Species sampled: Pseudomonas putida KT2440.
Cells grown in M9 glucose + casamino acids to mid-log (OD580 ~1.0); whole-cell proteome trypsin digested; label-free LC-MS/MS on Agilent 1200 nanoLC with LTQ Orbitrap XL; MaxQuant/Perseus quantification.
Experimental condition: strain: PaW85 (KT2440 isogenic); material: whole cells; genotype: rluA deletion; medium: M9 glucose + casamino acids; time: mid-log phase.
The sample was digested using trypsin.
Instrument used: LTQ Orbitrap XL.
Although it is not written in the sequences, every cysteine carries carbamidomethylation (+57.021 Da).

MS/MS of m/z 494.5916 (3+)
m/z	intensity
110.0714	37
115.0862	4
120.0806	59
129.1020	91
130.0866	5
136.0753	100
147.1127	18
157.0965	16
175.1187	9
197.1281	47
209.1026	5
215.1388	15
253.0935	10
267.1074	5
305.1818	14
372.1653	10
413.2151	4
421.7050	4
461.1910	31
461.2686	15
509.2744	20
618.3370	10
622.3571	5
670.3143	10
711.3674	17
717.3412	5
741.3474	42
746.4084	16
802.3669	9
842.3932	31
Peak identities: {"y1+ +K": 147.1127, "y3+ +HE": 413.2151, "y5+ +EQ": 670.3143, "y6+ +A": 741.3474, "y7+ +T": 842.3932, "y7++": 421.7050, "y1-H2O+": 129.1020, "y1-NH3+": 130.0866, "b5-H2O+": 509.2744, "b6-H2O+": 622.3571, "imm H": 110.0714}
Peptide matches:
#1 QLGVELTAEQHEK (90%)
Molecular formula: C63H104N18O23; Mass error: +0.5 ppm; Intensity explained: 40%; Backbone bonds with an ion: 5 of 12; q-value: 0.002; Precursor neutral mass: 1480.753 Da